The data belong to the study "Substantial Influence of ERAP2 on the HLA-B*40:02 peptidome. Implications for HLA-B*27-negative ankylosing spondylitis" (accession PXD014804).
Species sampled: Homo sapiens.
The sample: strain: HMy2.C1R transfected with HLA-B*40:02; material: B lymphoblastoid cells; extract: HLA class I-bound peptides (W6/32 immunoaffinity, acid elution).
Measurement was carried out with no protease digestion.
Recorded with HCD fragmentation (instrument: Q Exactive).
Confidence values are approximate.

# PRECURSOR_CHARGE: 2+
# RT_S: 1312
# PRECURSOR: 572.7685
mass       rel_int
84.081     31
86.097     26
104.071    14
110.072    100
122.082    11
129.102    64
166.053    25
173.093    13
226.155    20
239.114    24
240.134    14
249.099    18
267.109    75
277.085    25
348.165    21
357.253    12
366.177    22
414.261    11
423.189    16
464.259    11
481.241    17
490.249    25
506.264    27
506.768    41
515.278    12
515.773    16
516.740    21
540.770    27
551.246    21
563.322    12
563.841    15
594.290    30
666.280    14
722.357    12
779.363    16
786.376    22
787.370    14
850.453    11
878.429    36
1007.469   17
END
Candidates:
  HEVLDQKEM(+15.99) (99%)
PTMs: oxidation on M9 | Error: -0.5 ppm | Intensity explained: 65% | Bonds covered: 8 of 8
Peak assignments: 84.081: Imm-K-NH3, 86.097: Imm-L/I, 110.072: Imm-H, 166.053: y1, 239.114: a2, 240.134: b4^2, 249.099: b2-H2O, 267.109: b2, 277.085: y2-H2O, 348.165: b3-H2O, 366.177: b3, 423.189: y3, 481.241: b8-H2O^2, 490.249: b8^2, 540.770: precursor-CH4SO^2, 551.246: y4, 594.290: b5, 666.280: y5, 722.357: b6, 779.363: y6, 850.453: b7, 878.429: y7, 1007.469: y8